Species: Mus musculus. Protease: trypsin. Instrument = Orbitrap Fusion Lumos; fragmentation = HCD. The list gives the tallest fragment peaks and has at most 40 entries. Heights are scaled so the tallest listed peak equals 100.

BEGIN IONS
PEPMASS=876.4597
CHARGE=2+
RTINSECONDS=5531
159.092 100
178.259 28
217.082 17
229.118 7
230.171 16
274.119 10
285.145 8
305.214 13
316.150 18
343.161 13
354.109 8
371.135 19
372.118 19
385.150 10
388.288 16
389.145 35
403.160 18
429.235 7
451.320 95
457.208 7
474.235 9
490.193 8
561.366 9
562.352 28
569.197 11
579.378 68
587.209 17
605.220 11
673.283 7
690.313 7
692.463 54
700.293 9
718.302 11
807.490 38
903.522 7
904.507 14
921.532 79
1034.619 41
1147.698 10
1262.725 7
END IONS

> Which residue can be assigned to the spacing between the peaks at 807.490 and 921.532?
The gap is 114.042, which matches asparagine (N), residue mass 114.043.

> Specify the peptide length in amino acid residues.
Residues: 12.

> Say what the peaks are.
y1+ +K(tmtpro) at 451.320, y2+ +Q at 579.378, y3+ +L at 692.463, y4+ +D at 807.490, y5+ +N at 921.532, y6+ +L at 1034.619, y7+ +L at 1147.698, y8+ +D at 1262.725, b2+ +SE at 217.082, b3+ +W at 403.160, b4+ +S at 490.193, b5+ +D at 605.220, b6+ +L at 718.302, y2-H2O+ at 561.366, y2-NH3+ at 562.352, y5-H2O+ at 903.522, y5-NH3+ at 904.507, b3-H2O+ at 385.150, b5-H2O+ at 587.209, b6-H2O+ at 700.293, a6+ at 690.313, internal-DL at 229.118, internal-WS at 274.119, internal-SDL at 316.150, internal-LND at 343.161, internal-WSD-H2O at 371.135, internal-WSD at 389.145, internal-SDLL at 429.235, imm(W) at 159.092, tag ion at 305.214

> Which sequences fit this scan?
SEWSDLLNDLQK(tmtpro), probability 99%

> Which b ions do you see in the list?
b2, b3, b4, b5 and b6.